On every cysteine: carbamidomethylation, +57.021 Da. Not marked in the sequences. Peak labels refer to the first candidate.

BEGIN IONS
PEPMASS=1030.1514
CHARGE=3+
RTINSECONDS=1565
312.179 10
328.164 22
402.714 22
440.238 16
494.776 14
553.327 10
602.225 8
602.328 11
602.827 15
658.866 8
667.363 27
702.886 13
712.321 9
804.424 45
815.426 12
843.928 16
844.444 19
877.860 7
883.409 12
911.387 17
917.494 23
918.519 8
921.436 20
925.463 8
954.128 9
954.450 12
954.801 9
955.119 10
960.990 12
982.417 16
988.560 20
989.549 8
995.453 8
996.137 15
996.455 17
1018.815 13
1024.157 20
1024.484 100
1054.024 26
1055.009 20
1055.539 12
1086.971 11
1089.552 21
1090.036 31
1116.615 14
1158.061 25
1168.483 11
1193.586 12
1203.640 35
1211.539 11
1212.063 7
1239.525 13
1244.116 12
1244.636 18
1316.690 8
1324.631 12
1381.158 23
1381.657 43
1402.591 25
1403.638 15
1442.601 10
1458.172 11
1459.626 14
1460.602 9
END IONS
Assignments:
ion	m/z
precursor-NH3+++	1024.484
y7	804.424
y26++ M+1	1381.657
y11	1203.640
y6	667.363
y20++	1054.024
y22++	1158.061
b13	1402.591
y8	917.494
y26++	1381.158
b3	328.164
y7++	402.714
y21++	1089.552
y9	988.560
precursor-H2O+++	1024.157
b8	911.387
y4	440.238
y16++	843.928
b9	982.417
y11++ M+1	602.827
y9++	494.776
b14	1459.626
y10	1116.615
b12	1239.525
y24++	1244.116
y15++	815.426
y23++	1193.586
y18++	960.990
b11	1168.483
b23++	1211.539
y11++	602.328
b14-NH3	1442.601
y2	312.179
y5	553.327
y27+++	954.128
y17++	925.463
b5	602.225
y12++	658.866
b17-H2O++	877.860
Putative peptide: NNVNCTAHAGEAYGPESISQAIHNLGAHR [near certain, 99%]
Precursor mass error: -0.2 ppm
Intensity explained: 70%
Backbone bonds with an ion: 21 of 28
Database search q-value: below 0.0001
Measured neutral mass: 3087.432 Da
Order not shown by the fragments: N4-C5, G10-E11, P15-S17, G26-A27, H28-R29

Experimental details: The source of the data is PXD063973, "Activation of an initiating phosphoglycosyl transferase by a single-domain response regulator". The biological material was derived from Myxococcus xanthus DK 1622. Protease used: trypsin. Tandem mass spectra were obtained on Orbitrap Exploris 480 by means of HCD fragmentation.